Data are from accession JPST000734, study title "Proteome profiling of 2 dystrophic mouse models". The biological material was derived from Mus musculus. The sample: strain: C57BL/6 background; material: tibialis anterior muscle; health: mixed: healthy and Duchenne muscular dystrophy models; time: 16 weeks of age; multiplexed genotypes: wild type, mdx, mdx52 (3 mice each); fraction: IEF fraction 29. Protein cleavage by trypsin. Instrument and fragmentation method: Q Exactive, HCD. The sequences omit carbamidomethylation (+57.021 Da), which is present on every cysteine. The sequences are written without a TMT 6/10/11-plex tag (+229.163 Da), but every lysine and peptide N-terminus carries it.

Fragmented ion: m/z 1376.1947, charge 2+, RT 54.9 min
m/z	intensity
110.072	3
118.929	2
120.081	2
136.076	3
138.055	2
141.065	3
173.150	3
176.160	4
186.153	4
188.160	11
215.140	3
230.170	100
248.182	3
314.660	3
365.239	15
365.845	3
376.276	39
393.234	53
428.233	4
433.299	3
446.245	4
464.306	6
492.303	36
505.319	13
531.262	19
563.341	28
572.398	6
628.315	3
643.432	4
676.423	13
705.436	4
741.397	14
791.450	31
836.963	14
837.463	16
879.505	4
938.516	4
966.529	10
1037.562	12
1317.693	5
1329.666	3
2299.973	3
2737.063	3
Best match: YVALDFEQEM[Oxidation]ATAASSSSLEK, probability 99%
Modifications: oxidation on M10
Molecular formula: C114[13C]8H193N25[15N]2O42S
Calculated monoisotopic mass: 2750.3726 Da
Error: +0.8 ppm
Backbone bonds with an ion: 12 of 20
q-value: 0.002
Cleavage: one end was not made by the enzyme
Residues whose order the peaks leave open: E7-A13, S18-L19
Annotation:
- 120.081: imm F
- 136.076: imm Y
- 230.170: tag ion
- 365.239: a1
- 376.276: y1
- 393.234: b1
- 464.306: a2
- 492.303: b2
- 505.319: y2
- 563.341: b3
- 676.423: b4
- 705.436: y4
- 791.450: b5
- 879.505: y6
- 938.516: b6
- 966.529: y7
- 1037.562: y8